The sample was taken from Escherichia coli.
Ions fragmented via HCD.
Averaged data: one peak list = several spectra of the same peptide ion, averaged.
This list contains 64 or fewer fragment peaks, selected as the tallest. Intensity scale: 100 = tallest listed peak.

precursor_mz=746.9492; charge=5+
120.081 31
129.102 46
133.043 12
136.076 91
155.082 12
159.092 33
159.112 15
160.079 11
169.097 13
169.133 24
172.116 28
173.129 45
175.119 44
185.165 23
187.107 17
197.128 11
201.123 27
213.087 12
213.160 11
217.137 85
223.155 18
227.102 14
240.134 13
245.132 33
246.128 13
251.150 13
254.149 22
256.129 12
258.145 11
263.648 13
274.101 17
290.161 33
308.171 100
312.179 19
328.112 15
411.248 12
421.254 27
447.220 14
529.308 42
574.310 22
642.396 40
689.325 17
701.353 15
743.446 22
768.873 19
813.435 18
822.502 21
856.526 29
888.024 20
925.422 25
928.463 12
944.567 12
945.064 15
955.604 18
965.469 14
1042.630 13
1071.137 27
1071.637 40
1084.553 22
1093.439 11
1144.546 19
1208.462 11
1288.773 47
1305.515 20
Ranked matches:
- MIMTGDAQAC(cam)LVGGVEHMGHVPMSHGVDFHPGLSR 60%
Peaks accounted for: 175.119 is y1+ +R | 529.308 is y5+ | 813.435 is y7+ +FH | 928.463 is y8+ +D | 1084.553 is y10+ +GV | 768.873 is y14++ | 245.132 is b2+ +MI | 217.137 is a2+ | 120.081 is F immonium | 133.043 is C(cam) immonium